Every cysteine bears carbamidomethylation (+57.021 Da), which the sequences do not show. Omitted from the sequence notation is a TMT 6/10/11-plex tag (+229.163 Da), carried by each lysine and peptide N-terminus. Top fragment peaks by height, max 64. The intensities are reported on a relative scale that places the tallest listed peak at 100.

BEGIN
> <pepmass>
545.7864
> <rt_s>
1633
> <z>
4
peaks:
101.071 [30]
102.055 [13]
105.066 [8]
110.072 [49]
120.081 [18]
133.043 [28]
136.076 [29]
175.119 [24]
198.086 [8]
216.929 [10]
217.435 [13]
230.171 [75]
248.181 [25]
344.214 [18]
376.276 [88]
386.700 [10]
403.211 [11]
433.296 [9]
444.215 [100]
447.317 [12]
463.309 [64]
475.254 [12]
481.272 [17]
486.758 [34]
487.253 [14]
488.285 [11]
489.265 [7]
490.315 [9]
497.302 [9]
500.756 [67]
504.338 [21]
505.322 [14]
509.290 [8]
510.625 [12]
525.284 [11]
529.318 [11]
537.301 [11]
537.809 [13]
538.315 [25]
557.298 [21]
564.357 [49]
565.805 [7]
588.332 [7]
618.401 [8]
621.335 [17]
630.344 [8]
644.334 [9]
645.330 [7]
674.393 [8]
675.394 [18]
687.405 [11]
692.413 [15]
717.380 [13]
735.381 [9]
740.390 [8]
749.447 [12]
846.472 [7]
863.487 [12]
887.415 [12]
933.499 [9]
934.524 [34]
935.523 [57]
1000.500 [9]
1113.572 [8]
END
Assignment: NHYQDILQSCQTSK
Probability: 0.99
Alternatives: none found
Elemental formula: C87[13C]8H152N24[15N]2O30S; Calculated monoisotopic mass: 2179.1097 Da; Cleavages seen: 12 of 13; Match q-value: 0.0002; Observed mass: 2179.116 Da; Stretches of unproven order: S9-C10
Peaks accounted for: 444.215 [b5(2+)], 376.276 [y1], 230.171 [whole tag], 500.756 [b6(2+)], 463.309 [y2], 110.072 [immonium H], 564.357 [y3], 101.071 [immonium Q], 136.076 [immonium Y], 133.043 [immonium C(cam)], 557.298 [b7(2+)], 344.214 [b1], 675.394 [y4-17], 621.335 [b8(2+)], 481.272 [b2], 692.413 [y4], 887.415 [b5], 386.700 [b4(2+)], 644.334 [b3], 1000.500 [b6]

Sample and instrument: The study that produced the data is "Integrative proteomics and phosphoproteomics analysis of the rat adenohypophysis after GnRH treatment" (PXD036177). Sample source (organism): Rattus norvegicus. Sample conditions: material: adenohypophysis; multiplexed conditions: negative control and GnRH (gonadorelin) treated. Digestion protease: trypsin. The peptide ions were fragmented by HCD; the mass spectrometer was Q Exactive HF.